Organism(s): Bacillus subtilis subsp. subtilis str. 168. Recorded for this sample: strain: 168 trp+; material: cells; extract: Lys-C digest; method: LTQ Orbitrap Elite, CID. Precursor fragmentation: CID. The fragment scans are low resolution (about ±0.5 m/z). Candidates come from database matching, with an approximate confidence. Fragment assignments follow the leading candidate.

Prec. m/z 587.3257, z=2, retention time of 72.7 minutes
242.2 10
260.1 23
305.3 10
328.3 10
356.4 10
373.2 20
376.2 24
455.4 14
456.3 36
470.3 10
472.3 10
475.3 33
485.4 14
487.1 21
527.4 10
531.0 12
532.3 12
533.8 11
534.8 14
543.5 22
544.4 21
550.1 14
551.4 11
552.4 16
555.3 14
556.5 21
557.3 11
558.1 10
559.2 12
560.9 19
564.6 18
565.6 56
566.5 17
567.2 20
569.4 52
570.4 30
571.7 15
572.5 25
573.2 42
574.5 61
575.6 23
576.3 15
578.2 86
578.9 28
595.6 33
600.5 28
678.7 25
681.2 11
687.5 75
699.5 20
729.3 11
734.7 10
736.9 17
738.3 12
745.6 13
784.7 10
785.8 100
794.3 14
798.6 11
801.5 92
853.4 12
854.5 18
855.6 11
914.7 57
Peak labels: 801.5 = y8; 578.2 = parent-18(2+); 687.5 = y7; 574.5 = y6; 914.7 = y9; 475.3 = y5; 600.5 = b5; 376.2 = y4; 260.1 = b2; 575.6 = y6 iso1; 487.1 = b4; 699.5 = b6; 373.2 = b3; 798.6 = b7; 305.3 = y3; 242.2 = b2-18; 470.3 = b4-17
Top hit: (cam)-SDINLVVAGTK
Confidence: 0.65
Other possibilities: SD(cam)INLVVAGTK, 0.05
Measured neutral mass: 1172.637 Da